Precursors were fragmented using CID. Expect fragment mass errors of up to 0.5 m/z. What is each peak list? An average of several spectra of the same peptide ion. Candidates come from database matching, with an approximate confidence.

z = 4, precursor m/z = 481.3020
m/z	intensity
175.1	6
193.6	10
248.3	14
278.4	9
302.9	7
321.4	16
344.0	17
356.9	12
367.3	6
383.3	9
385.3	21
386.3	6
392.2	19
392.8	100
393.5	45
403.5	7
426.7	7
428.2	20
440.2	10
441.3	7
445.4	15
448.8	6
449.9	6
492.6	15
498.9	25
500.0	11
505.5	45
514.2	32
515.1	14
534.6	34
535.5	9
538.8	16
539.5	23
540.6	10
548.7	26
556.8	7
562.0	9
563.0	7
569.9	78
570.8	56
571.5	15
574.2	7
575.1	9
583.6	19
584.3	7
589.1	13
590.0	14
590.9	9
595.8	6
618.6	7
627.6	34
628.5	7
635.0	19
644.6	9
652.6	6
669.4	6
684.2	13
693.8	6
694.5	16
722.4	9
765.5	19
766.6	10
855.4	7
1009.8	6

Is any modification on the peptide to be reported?
Yes, it is modified: a TMT 6/10/11-plex tag on the N-terminus.

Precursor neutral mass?
Computed: 1921.179 Da. Method: (m/z − 1.00728) × 4.

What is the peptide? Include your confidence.
[TMT6plex]-RAVLDAATIAGLRPLR (99%)

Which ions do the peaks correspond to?
175.1 [y1], 193.6 [b1(2+) or y3(2+)], 367.3 [y3-18], 385.3 [y3], 392.8 [b5(2+)], 428.2 [b6(2+)], 440.2 [b2-17], 498.9 [y9(2+)], 505.5 [b8-18(2+)], 514.2 [b8(2+)], 534.6 [y10(2+)], 562.0 [b9-18(2+)], 569.9 [y11(2+)], 583.6 [b15(3+)], 627.6 [y12(2+)], 635.0 [b11(2+)], 669.4 [b4], 684.2 [y13(2+)], 694.5 [y6-17], 765.5 [y7-17], 766.6 [y7-17+i], 855.4 [b6]

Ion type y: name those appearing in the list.
y1, y3, y9, y10, y11, y12 and y13.

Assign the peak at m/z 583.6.
m/z 583.6 is assigned as b15(3+), that is, the first 15 residues (RAVLDAATIAGLRPL), charge 3+.

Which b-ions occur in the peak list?
b4, b5, b6, b8, b11 and b15.